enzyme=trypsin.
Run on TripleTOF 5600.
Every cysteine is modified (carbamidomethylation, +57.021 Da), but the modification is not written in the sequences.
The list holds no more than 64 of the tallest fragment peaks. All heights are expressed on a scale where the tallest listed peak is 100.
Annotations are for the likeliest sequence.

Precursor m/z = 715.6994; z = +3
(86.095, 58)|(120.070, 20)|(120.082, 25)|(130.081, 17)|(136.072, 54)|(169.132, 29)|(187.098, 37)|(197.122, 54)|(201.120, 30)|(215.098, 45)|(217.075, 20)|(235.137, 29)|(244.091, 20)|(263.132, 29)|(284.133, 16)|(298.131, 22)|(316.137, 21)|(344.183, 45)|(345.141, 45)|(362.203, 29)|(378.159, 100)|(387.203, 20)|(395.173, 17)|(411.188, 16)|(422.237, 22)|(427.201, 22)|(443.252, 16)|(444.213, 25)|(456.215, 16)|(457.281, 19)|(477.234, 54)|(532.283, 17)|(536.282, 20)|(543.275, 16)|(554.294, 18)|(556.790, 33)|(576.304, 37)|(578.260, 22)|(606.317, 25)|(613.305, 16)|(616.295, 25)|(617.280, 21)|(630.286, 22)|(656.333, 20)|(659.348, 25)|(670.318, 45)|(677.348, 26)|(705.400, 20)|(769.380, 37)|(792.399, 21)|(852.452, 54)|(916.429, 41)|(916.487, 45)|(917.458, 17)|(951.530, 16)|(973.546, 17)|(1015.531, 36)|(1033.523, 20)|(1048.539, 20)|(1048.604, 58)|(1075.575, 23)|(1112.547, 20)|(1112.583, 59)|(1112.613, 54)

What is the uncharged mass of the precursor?
The value is 2144.076 Da, the product of (m/z − 1.00728) and 3.

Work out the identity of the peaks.
422.237	y3 +FQK
670.318	y5 +TM[+15.9949]
769.380	y6 +V
1015.531	y8 +VF
1112.583	y9 +P
556.790	y9++
215.098	b2 +DV
378.159	b3 +Y
477.234	b4 +V
576.304	b5 +V
677.348	b6 +T
1033.523	b9 +DQI
606.317	y5-CH4SO
852.452	y7-CH4SO
951.530	y8-CH4SO
659.348	b6-H2O
1112.547	b10-H2O
345.141	internal TDQ
362.203	internal VYV
457.281	internal IPVF
86.095	immonium L/I
120.082	immonium F

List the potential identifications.
DVYVVTDQIPVFVTM[+15.9949]FQK (almost certain)

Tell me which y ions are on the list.
y3, y5, y6, y8 and y9.

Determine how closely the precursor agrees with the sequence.
Calculated m/z 715.7027 implies an error of -4.7 ppm.